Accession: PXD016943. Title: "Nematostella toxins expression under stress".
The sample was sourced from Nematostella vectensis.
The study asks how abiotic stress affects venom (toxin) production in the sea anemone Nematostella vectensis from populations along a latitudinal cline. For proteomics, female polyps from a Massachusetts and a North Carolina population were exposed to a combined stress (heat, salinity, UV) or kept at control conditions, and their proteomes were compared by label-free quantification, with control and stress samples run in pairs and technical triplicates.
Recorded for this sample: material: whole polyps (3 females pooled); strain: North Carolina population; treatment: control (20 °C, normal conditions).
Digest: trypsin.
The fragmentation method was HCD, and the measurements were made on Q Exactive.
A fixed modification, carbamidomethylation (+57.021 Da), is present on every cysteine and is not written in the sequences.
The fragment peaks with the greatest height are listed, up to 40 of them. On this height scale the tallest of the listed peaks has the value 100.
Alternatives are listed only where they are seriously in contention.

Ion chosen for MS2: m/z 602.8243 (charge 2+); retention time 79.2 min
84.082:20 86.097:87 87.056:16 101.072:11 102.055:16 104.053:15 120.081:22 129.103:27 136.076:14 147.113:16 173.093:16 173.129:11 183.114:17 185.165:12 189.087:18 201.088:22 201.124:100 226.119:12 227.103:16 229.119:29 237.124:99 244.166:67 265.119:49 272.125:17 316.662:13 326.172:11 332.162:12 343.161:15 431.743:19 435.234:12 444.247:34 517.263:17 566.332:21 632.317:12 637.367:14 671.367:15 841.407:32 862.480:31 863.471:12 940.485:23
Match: DINPQAPTHVL (0.70)
Matched peaks:
- immonium L/I, 86.10
- immonium N, 87.06
- immonium Q, 101.07
- a2, 201.12
- b2, 229.12
- b3, 343.16
- y8++, 431.74
- int PTHV, 435.23
- y5, 566.33
- int PQAPTH, 632.32
- y6, 637.37
- y8, 862.48